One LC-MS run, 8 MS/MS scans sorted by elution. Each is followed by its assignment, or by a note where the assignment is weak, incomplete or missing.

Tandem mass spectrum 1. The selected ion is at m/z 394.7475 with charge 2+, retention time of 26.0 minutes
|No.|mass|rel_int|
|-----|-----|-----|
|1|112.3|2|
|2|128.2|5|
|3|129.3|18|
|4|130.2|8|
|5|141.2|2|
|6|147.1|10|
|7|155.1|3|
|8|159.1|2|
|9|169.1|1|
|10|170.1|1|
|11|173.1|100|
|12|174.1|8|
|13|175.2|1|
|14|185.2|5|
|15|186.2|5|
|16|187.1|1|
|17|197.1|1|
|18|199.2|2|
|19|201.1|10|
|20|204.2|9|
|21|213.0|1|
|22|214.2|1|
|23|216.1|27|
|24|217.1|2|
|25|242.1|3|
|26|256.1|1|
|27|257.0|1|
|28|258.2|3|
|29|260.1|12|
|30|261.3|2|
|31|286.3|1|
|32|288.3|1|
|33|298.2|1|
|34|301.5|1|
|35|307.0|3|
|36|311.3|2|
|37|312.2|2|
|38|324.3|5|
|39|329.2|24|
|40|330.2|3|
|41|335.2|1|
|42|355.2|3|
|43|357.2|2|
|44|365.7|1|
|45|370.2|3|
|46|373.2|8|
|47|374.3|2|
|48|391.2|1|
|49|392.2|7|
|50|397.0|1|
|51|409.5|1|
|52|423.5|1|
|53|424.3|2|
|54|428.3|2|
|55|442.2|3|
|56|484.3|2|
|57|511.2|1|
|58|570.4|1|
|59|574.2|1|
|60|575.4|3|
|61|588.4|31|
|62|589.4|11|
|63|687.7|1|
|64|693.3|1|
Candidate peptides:
  TVSQILK: 0.90
Protein's organism: Methylorubrum extorquens
Ion assignments:
173.1  a2
588.4  y5
260.1  y2 or a3
589.4  y5 M+1
201.1  b2
147.1  y1
373.2  y3
242.1  y2-18
355.2  y3-18
374.3  y3 M+1

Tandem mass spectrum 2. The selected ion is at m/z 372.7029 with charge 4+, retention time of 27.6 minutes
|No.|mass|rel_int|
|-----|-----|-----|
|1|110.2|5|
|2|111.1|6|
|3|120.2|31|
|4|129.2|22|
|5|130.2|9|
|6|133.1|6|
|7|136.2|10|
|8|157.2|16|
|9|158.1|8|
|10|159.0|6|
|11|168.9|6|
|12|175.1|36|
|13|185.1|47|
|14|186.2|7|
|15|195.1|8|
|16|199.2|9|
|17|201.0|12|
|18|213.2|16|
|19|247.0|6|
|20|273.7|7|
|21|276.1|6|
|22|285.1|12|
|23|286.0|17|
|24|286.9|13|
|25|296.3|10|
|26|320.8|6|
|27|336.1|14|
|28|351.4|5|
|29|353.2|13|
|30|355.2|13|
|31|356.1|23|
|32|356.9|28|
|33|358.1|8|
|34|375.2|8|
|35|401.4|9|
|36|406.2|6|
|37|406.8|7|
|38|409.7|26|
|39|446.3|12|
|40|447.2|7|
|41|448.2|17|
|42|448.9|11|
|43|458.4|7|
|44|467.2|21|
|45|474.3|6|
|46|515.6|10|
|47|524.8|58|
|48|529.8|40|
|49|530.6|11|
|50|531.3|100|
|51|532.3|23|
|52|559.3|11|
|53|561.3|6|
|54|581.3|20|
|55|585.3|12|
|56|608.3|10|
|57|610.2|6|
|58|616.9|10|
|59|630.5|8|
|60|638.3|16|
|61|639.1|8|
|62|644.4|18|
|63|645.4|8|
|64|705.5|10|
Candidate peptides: not identified

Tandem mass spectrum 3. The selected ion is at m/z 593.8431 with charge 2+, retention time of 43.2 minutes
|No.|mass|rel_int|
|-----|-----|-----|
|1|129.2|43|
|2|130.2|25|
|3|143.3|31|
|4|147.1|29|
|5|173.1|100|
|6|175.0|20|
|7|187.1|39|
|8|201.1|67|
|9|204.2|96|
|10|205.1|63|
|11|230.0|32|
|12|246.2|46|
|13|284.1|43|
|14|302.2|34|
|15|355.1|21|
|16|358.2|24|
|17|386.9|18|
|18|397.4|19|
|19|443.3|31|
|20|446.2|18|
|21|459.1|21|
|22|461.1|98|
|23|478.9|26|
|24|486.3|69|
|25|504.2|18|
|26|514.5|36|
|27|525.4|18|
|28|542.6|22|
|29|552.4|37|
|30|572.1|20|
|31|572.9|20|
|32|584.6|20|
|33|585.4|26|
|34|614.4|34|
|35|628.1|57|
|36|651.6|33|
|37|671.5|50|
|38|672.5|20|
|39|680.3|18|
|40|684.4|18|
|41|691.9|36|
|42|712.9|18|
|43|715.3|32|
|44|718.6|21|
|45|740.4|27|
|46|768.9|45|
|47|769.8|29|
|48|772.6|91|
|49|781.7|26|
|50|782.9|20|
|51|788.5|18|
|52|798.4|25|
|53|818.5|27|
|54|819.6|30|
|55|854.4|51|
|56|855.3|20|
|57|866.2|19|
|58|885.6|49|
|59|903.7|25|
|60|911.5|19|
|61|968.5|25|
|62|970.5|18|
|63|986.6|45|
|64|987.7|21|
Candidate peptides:
  TVTLTGQPTLR: 0.99
Protein's organism: Methylorubrum extorquens
Ion assignments:
173.1  a2
772.6  y7
486.3  y4
201.1  b2
671.5  y6
885.6  y8
986.6  y9
614.4  y5
302.2  b3
443.3  y8^2+
798.4  b8
968.5  y9-18
987.7  y9 M+1
672.5  y6 M+1
175.0  y1
397.4  b4-18
684.4  b7-17
386.9  y7^2+

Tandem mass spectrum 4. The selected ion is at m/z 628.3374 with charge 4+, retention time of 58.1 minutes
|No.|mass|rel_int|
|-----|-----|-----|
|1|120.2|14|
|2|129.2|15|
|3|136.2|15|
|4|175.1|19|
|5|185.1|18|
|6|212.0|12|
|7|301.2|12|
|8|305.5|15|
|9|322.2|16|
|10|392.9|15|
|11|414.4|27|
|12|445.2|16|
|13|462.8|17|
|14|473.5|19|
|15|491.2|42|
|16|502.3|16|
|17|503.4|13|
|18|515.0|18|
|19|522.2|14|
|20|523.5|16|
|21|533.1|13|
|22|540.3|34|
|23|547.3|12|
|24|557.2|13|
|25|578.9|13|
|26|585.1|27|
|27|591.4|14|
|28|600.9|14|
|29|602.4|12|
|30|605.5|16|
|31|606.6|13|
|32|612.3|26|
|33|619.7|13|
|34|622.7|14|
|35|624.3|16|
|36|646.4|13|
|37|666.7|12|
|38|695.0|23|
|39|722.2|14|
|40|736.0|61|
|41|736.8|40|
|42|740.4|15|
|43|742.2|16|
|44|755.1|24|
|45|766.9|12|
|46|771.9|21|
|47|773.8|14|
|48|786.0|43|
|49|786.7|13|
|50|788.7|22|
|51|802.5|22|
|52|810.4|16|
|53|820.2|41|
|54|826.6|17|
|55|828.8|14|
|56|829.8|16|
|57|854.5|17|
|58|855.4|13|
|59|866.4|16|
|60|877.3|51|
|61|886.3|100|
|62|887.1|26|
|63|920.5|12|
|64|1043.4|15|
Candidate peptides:
  TIRETLPHAHISGGVSNLSFAFR: 0.90
Ion assignments:
886.3  b17^2+
736.0  b14^2+
491.2  b14^3+
820.2  b16-18^2+
540.3  y4
175.1  y1
854.5  y7
322.2  y2
740.4  y6
120.2  F immonium
578.9  b10^2+
301.2  b5^2+

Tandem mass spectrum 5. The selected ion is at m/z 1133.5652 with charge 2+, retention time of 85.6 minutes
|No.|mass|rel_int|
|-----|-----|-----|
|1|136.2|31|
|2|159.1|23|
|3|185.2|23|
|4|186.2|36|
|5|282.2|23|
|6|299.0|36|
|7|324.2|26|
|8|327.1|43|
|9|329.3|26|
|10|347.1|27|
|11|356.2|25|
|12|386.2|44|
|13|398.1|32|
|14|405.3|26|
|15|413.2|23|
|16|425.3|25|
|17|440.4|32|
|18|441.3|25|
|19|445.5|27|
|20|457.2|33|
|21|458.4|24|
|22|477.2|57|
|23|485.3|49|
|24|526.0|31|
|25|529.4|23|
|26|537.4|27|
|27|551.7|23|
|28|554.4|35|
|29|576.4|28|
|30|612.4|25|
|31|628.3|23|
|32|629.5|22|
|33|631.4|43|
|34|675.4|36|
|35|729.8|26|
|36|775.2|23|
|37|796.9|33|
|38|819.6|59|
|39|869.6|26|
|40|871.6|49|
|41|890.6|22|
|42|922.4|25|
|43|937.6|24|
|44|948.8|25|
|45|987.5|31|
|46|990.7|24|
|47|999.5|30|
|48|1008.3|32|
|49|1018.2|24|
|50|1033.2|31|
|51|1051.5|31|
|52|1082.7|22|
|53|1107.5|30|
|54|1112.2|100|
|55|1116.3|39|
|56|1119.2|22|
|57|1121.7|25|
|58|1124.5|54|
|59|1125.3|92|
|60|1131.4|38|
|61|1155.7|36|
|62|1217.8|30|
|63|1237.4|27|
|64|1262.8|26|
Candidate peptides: unidentified

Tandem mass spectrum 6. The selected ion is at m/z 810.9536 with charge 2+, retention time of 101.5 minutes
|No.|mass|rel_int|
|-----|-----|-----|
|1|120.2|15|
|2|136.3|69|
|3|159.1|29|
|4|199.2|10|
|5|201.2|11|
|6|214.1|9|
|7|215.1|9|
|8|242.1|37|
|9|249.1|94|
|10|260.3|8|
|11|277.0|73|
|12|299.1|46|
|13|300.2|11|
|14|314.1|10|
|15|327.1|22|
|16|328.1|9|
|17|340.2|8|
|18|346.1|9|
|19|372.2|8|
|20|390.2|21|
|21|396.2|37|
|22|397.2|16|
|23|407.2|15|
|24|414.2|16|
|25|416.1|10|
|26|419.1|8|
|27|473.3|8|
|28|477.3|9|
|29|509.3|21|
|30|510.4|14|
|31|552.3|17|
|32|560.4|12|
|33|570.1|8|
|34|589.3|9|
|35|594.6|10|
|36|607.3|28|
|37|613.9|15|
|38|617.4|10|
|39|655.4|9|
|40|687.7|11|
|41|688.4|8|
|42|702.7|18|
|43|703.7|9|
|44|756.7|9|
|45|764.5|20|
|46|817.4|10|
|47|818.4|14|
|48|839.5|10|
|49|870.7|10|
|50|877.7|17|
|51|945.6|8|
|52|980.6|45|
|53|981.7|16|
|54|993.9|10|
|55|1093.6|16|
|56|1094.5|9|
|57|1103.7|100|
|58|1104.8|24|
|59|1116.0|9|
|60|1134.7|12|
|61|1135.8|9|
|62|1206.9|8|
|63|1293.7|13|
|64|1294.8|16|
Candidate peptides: unidentified

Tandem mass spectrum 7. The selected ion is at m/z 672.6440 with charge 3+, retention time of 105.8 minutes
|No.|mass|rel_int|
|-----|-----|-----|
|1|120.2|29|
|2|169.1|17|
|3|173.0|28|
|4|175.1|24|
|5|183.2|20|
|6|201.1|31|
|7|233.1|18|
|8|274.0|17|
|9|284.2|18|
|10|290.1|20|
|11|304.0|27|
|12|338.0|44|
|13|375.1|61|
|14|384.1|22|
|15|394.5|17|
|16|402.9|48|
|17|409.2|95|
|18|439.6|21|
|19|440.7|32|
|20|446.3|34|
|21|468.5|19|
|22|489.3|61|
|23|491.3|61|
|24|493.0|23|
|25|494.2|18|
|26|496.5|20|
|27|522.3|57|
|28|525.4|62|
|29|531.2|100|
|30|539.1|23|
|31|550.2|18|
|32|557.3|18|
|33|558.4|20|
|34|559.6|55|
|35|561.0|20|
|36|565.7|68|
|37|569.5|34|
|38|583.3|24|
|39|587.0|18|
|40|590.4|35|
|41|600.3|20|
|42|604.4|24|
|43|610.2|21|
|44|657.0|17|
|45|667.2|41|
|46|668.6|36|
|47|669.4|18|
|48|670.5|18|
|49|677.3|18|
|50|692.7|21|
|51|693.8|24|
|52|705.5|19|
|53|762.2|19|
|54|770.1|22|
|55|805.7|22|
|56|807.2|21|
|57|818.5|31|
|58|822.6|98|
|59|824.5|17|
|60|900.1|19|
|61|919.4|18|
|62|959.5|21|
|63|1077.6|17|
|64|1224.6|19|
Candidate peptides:
  EAVTAFFAENEGM[+15.9949]WELR: 0.45
  IASGQVETM[+15.9949]MVGGSYNAER: 0.05
The fragments do not clearly separate these candidates.
Ion assignments (top candidate):
590.4  y9^2+
201.1  b2
120.2  F immonium
173.0  a2
175.1  y1
807.2  y6
919.4  y7-17

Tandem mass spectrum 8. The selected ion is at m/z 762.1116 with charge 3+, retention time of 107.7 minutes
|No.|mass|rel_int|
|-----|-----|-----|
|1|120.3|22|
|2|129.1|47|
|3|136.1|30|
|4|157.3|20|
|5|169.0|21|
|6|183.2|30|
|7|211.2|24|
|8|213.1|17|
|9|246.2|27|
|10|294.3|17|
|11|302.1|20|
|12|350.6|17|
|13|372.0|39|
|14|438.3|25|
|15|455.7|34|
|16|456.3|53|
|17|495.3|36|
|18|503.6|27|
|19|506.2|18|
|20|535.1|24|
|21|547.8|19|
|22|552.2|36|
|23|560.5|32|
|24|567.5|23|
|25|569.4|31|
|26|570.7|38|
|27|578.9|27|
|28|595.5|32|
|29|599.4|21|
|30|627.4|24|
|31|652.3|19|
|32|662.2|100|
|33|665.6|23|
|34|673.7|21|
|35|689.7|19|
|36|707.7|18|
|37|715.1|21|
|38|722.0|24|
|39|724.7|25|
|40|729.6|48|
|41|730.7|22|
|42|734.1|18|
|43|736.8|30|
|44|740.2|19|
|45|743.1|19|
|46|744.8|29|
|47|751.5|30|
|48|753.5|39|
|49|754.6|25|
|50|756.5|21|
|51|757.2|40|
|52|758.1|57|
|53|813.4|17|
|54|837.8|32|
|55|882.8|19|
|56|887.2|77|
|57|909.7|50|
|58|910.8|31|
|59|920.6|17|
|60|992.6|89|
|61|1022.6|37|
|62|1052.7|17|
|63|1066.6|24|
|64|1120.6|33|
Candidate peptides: not identified

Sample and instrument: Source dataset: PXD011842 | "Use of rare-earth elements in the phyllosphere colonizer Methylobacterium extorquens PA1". Source organism: Methylorubrum extorquens PA1. Sample conditions: strain: PA1; material: bacterial cells. Cleavage enzyme: trypsin. Fragmentation by HCD; spectra measured on Orbitrap Fusion. The fragment scans are low resolution (about ±0.5 m/z).